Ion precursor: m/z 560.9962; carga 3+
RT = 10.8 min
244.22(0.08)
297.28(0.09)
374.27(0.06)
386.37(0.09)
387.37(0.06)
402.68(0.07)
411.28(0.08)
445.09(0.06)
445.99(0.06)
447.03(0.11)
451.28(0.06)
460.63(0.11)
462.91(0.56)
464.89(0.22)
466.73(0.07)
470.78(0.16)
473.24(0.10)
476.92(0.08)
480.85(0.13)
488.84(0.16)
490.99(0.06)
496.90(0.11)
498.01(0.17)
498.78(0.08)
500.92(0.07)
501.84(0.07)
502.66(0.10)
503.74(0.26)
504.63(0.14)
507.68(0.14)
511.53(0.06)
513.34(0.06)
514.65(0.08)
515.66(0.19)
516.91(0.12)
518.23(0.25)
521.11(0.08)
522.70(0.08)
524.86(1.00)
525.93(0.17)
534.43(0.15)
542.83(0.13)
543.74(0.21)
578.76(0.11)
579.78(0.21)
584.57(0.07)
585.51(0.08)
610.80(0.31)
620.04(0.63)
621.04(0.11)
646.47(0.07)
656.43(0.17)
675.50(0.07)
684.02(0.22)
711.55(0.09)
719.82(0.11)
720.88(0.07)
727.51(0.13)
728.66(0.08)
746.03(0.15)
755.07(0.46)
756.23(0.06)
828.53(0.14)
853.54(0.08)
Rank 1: TAAAKPAGK(cam)TAAAKPAAK (45%); or TAAAK(cam)PAGKTAAAKPAAK (20%); or something unlisted (35%)
Observed mass: 1679.967 Da
Assignments (best match): {"620.04": "y13++", "755.07": "y16++", "684.02": "y14++", "656.43": "y7", "507.68": "y10++", "828.53": "y9", "727.51": "y8", "719.82": "y15++", "297.28": "b4-H2O or b7-H2O++", "386.37": "y4", "244.22": "b3", "853.54": "b9", "585.51": "y6", "728.66": "y8 iso1", "584.57": "b13++", "513.34": "b11++"}

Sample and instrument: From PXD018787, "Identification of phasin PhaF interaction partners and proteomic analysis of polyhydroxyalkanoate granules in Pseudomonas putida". The sample was taken from Pseudomonas putida KT2440. The sample: strain: KT2440; material: soluble cell lysate, Ni-Sepharose eluate; treatment: His6-PhaF bait pull-down; medium: M63 nitrogen-limited minimal medium with 15 mM sodium octanoate; time: 24 hours; extract: Ni-Sepharose affinity elution. The digesting enzyme was trypsin. For these measurements the instrument was LTQ Orbitrap Velos and fragmentation was done by CID. Fragment masses are of low resolution, good to about 0.5 m/z.